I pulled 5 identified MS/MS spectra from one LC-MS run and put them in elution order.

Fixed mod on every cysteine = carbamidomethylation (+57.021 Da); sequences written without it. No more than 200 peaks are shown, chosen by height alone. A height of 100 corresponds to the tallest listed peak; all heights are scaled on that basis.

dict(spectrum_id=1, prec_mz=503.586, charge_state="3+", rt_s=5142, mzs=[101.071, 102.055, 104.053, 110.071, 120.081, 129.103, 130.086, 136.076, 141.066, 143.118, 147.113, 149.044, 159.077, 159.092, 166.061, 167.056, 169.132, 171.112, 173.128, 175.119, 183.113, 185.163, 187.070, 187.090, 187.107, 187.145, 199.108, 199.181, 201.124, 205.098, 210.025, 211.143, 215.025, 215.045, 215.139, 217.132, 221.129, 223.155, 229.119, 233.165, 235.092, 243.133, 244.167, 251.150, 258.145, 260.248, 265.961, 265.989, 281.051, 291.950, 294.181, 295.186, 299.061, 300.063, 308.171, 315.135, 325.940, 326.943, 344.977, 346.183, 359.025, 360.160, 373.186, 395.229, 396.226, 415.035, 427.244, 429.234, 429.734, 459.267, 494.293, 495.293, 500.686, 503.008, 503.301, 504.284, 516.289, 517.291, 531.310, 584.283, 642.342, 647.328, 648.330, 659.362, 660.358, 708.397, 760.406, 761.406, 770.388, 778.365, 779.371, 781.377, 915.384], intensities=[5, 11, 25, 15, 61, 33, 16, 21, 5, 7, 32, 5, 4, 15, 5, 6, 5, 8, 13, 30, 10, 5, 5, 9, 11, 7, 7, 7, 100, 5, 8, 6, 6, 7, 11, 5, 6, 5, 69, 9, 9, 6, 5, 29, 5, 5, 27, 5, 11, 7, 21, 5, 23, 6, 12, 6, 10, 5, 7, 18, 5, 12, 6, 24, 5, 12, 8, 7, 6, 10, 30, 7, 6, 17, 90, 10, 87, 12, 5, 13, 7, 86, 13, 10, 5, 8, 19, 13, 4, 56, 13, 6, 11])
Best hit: LHGFETDDVVTFK isolated at M+1
Probability: 99%
Marked peaks: 147.113 [y1], 294.181 [y2], 395.229 [y3], 494.293 [y4], 708.397 [y6], 251.150 [b2], 308.171 [b3], 584.283 [b5], 915.384 [b8], 129.103 [y1-H2O], 130.086 [y1-NH3], 346.183 [y6-NH3 2+], 223.155 [a2], 102.055 [imm. E], 110.071 [imm. H], 120.081 [imm. F], 295.186 [y2 13C], 495.293 [y4 13C]

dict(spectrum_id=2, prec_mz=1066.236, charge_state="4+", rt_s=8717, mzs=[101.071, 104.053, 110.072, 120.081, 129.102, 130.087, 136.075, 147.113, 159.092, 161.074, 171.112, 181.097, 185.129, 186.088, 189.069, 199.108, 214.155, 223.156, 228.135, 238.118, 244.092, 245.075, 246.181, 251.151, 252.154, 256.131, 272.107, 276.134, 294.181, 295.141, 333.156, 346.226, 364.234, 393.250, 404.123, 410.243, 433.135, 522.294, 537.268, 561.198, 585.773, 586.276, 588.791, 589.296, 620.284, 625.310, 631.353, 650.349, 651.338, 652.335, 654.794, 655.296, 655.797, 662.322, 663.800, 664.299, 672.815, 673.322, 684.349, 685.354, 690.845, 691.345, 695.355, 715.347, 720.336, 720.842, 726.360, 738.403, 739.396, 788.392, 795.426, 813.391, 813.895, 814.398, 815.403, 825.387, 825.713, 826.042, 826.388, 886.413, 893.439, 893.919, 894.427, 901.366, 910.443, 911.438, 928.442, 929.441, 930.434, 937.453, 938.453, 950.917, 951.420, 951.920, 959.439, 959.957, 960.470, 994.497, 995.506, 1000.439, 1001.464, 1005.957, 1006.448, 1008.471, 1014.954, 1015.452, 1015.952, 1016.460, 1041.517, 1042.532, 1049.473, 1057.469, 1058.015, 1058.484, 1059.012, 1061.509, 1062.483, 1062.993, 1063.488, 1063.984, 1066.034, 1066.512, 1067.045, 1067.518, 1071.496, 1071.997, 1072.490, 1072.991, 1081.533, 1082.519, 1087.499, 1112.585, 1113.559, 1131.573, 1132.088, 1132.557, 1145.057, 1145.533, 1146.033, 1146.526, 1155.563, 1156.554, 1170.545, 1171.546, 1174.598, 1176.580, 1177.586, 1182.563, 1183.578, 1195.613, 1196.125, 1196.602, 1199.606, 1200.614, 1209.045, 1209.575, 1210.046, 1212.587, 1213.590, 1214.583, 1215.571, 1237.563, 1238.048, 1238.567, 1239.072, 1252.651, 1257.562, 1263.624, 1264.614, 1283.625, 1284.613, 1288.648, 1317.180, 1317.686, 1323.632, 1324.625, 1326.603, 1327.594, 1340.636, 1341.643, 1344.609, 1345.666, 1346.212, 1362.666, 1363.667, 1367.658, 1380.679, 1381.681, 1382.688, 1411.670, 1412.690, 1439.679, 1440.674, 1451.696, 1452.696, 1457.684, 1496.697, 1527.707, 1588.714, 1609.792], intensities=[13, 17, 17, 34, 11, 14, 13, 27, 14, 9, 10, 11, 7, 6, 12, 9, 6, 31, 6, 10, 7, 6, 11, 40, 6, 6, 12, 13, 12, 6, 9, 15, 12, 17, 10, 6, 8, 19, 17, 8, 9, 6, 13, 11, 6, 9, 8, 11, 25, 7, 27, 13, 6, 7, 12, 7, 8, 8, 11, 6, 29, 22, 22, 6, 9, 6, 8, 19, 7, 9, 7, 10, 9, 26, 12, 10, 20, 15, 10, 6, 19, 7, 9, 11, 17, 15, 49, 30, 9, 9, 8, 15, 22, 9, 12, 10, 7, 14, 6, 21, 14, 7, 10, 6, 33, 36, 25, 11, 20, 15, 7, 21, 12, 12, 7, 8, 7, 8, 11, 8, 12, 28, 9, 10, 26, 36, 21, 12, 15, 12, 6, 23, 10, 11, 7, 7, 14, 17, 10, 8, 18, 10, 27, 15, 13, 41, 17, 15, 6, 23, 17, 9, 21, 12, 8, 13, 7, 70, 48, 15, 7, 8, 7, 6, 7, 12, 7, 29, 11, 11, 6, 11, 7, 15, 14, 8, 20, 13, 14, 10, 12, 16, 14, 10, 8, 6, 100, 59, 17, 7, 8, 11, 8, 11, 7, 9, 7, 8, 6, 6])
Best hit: HILTCLGDKLTDEECDQLFQGMEDAQGNINYEEFVK isolated at M+2
Probability: 95%
Marked peaks: 147.113 [y1], 246.181 [y2], 393.250 [y3], 522.294 [y4], 651.338 [y5], 814.398 [y6], 928.442 [y7], 1041.517 [y8], 1155.563 [y9], 1212.587 [y10], 1340.636 [y11], 1411.670 [y12], 1238.048 [y21 2+], 251.151 [b2], 364.234 [b3], 625.310 [b5], 738.403 [b6], 795.426 [b7], 910.443 [b8], 1252.651 [b11], 684.349 [b12 2+], 813.391 [b14 2+], 950.917 [b16 2+], 1014.954 [b17 2+], 1071.496 [b18 2+], 1209.045 [b20 2+], 1237.563 [b21 2+], 825.387 [b21 3+], 129.102 [y1-H2O], 130.087 [y1-NH3], 1323.632 [y11-NH3], 662.322 [y11-NH3 2+], 346.226 [b3-H2O], 1005.957 [b17-H2O 2+], 1062.483 [b18-H2O 2+], 223.156 [a2], 333.156 [int. FQG], 404.123 [int. CDQ], 433.135 [int. GMED], 101.071 [imm. Q], 104.053 [imm. M], 110.072 [imm. H], 120.081 [imm. F], 136.075 [imm. Y], 252.154 [b2 13C], 813.895 [b14 2+ 13C], 815.403 [y6 13C], 911.438 [b8 13C], 929.441 [y7 13C], 951.420 [b16 2+ 13C], 951.920 [b16 2+ 13C2], 1015.452 [b17 2+ 13C], 1015.952 [b17 2+ 13C2], 1016.460 [b17 2+ 13C3], 1062.993 [b18-H2O 2+ 13C], 1063.488 [b18-H2O 2+ 13C2], 1063.984 [b18-H2O 2+ 13C3], 1071.997 [b18 2+ 13C], 1072.490 [b18 2+ 13C2], 1072.991 [b18 2+ 13C3], 1213.590 [y10 13C], 1324.625 [y11-NH3 13C], 1341.643 [y11 13C]

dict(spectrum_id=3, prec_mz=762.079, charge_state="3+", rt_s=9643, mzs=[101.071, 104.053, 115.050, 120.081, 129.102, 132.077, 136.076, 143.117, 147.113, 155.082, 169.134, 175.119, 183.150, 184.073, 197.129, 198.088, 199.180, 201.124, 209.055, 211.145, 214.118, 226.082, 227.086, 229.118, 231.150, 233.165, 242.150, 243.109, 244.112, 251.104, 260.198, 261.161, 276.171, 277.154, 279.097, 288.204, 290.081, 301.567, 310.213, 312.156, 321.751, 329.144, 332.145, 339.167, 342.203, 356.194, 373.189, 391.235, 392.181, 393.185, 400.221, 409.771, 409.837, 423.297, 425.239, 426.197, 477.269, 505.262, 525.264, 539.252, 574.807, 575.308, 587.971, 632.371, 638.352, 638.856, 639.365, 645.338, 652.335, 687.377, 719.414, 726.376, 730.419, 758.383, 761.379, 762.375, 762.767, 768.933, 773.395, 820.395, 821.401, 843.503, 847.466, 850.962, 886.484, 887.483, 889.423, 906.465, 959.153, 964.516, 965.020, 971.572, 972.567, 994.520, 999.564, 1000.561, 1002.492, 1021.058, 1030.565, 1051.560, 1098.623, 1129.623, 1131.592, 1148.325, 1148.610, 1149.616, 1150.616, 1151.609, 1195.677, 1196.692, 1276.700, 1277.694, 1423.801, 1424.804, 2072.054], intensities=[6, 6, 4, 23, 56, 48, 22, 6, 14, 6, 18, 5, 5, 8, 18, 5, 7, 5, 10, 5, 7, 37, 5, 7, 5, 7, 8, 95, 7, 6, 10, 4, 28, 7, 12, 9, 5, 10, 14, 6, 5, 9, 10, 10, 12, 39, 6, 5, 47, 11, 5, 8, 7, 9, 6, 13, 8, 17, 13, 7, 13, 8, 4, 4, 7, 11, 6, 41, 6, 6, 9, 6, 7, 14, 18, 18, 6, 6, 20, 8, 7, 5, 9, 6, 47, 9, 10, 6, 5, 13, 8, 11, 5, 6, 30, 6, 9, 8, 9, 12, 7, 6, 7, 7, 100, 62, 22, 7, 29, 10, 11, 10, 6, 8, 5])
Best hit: NQILDYLFKPGFGASLQMLK isolated at M+1
Probability: 99%
Marked peaks: 147.113 [y1], 260.198 [y2], 391.235 [y3], 632.371 [y5], 719.414 [y6], 847.466 [y8], 994.520 [y9], 1051.560 [y10], 1148.610 [y11], 574.807 [y11 2+], 1276.700 [y12], 638.856 [y12 2+], 768.933 [y14 2+], 964.516 [y17 2+], 1021.058 [y18 2+], 243.109 [b2], 356.194 [b3], 645.338 [b11 2+], 129.102 [y1-H2O], 1131.592 [y11-NH3], 226.082 [b2-NH3], 339.167 [b3-NH3], 342.203 [int. ILD], 373.189 [int. LQM], 392.181 [int. LDY], 400.221 [int. ASLQ], 505.262 [int. ILDY], 539.252 [int. DYLF], 101.071 [imm. Q], 104.053 [imm. M], 120.081 [imm. F], 136.076 [imm. Y], 227.086 [b2-NH3 13C], 244.112 [b2 13C], 393.185 [int. LDY 13C], 575.308 [y11 2+ 13C], 965.020 [y17 2+ 13C], 1149.616 [y11 13C], 1150.616 [y11 13C2], 1277.694 [y12 13C]

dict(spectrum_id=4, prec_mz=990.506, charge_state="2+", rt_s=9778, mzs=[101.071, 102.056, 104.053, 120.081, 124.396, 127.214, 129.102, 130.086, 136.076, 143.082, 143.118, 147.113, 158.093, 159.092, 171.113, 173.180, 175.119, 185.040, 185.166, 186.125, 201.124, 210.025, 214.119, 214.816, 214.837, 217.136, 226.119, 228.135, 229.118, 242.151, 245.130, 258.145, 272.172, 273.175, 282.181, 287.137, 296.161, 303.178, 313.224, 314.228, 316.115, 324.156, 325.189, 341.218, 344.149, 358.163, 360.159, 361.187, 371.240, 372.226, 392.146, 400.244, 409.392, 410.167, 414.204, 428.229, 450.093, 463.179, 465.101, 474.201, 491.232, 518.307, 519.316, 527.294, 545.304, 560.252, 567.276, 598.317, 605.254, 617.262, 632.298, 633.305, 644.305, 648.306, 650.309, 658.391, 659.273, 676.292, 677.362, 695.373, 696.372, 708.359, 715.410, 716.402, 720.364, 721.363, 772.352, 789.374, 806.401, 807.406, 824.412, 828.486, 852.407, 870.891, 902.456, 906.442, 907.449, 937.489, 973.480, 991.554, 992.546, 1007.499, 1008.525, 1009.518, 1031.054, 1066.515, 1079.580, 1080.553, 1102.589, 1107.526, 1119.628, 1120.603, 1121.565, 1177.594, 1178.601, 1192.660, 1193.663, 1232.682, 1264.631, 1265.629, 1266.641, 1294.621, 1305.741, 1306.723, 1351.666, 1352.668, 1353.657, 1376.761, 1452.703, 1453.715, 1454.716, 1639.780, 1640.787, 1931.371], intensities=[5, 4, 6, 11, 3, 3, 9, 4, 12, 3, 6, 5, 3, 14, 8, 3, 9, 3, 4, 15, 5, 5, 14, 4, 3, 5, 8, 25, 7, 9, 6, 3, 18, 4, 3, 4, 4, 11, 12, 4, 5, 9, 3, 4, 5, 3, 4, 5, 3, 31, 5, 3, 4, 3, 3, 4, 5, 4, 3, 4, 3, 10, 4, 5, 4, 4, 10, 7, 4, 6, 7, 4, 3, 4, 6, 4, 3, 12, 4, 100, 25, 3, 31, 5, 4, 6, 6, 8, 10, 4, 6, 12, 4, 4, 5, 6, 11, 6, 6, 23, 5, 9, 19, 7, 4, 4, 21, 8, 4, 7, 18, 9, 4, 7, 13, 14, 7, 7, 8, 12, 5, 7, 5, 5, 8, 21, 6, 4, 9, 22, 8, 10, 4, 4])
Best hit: VAGLWTSSGLTWSDFVPR isolated at M+1
Probability: 99%
Marked peaks: 175.119 [y1], 272.172 [y2], 371.240 [y3], 518.307 [y4], 720.364 [y6], 906.442 [y7], 1007.499 [y8], 1177.594 [y10], 1264.631 [y11], 1351.666 [y12], 1452.703 [y13], 171.113 [b2], 228.135 [b3], 341.218 [b4], 527.294 [b5], 158.093 [y1-NH3], 1102.589 [y9-H2O], 143.118 [a2], 313.224 [a4], 120.081 [imm. F], 159.092 [imm. W], 273.175 [y2 13C], 314.228 [a4 13C], 721.363 [y6 13C], 907.449 [y7 13C], 1178.601 [y10 13C], 1265.629 [y11 13C], 1266.641 [y11 13C2], 1352.668 [y12 13C], 1453.715 [y13 13C], 1454.716 [y13 13C2]

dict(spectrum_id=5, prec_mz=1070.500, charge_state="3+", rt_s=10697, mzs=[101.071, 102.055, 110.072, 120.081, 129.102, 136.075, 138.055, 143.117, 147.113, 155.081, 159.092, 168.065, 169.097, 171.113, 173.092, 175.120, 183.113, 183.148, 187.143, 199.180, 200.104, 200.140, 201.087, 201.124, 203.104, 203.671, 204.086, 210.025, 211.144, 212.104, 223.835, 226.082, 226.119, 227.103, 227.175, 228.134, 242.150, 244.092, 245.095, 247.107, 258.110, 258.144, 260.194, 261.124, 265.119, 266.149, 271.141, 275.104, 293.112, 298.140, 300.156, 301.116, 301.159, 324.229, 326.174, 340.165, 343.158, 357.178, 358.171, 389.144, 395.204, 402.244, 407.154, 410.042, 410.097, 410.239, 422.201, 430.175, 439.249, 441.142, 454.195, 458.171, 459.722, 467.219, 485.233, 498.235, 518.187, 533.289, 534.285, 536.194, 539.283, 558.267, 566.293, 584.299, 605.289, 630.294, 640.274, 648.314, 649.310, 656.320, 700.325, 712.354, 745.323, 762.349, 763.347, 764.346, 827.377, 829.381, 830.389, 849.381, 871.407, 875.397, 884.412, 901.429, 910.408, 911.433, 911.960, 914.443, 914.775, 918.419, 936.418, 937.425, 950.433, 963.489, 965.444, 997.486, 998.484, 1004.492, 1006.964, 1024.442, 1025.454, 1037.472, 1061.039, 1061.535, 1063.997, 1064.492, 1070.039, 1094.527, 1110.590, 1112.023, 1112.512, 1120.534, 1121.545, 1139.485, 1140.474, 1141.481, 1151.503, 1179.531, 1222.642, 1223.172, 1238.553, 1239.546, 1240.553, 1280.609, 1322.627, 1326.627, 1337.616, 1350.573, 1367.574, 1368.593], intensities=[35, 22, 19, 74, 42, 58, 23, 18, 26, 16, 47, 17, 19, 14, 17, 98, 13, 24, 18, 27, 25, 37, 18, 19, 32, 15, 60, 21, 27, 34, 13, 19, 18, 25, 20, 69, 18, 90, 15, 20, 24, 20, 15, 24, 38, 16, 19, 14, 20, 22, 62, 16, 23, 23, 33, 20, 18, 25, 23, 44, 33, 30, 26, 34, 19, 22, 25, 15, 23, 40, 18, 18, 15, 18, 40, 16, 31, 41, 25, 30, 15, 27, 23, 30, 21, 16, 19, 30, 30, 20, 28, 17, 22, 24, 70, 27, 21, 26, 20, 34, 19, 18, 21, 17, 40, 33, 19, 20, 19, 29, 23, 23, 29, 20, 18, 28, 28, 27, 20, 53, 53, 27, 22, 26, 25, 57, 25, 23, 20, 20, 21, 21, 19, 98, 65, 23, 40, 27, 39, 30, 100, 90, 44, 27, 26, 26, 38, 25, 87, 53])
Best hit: GGIQEVQDGIIESNWDQVVDNFDDMNLR isolated at M+3
Probability: 95%
Marked peaks: 175.120 [y1], 402.244 [y3], 533.289 [y4], 648.314 [y5], 763.347 [y6], 910.408 [y7], 1024.442 [y8], 1139.485 [y9], 1238.553 [y10], 1337.616 [y11], 228.134 [b3], 485.233 [b5], 584.299 [b6], 712.354 [b7], 827.377 [b8], 884.412 [b9], 997.486 [b10], 1110.590 [b11], 1326.627 [b13], 630.294 [y5-H2O], 745.323 [y6-H2O], 875.397 [y14-NH3 2+], 467.219 [b5-H2O], 566.293 [b6-H2O], 200.140 [a3], 301.116 [int. QDG], 357.178 [int. QEV], 430.175 [int. WDQ], 101.071 [imm. Q], 102.055 [imm. E], 120.081 [imm. F], 159.092 [imm. W], 764.346 [y6 13C], 998.484 [b10 13C], 1025.454 [y8 13C], 1239.546 [y10 13C], 1240.553 [y10 13C2]

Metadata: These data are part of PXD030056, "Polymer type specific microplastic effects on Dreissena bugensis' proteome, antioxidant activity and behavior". Biological source: Dreissena rostriformis bugensis. Conditions of this sample: material: digestive gland. The protein sample was treated with trypsin for digestion. The experiment used Q Exactive HF-X as its mass spectrometer.